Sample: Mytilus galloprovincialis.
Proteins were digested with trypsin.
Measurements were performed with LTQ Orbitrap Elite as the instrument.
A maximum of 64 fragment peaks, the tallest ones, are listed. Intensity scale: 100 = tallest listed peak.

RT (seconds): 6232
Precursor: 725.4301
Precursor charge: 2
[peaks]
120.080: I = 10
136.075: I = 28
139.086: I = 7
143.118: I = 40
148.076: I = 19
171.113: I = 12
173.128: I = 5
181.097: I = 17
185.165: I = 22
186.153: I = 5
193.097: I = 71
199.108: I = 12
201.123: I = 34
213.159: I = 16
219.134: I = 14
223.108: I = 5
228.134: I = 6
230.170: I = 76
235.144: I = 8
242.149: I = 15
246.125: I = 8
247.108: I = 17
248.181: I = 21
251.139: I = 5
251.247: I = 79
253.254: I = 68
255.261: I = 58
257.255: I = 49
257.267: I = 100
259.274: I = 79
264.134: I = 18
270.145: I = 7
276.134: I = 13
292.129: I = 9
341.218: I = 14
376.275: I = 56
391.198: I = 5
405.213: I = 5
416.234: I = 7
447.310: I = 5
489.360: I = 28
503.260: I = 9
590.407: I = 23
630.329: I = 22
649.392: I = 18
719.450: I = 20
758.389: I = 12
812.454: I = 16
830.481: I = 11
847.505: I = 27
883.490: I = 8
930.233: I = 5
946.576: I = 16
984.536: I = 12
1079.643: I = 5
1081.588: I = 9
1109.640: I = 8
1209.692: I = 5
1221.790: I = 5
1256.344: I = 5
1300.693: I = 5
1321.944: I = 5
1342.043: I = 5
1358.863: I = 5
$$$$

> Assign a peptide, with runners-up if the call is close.
VLQYVQETLK(+229.16)
How sure: 99%

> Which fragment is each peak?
[(136.075, "imm. Y"), (185.165, "a2"), (213.159, "b2"), (230.170, "tag ion"), (341.218, "b3"), (376.275, "y1"), (391.198, "internal QYV"), (405.213, "internal LQY"), (489.360, "y2"), (590.407, "y3"), (719.450, "y4"), (830.481, "y5-NH3"), (847.505, "y5"), (946.576, "y6"), (1109.640, "y7")]

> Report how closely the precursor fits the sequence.
Error in ppm: +1.0 (calculated m/z 725.4294).

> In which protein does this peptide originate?
Leucyl aminopeptidase (MGAL_10B063438, A0A8B6EFR5), residues 198 to 207 (other genes whose proteins hold it: 1).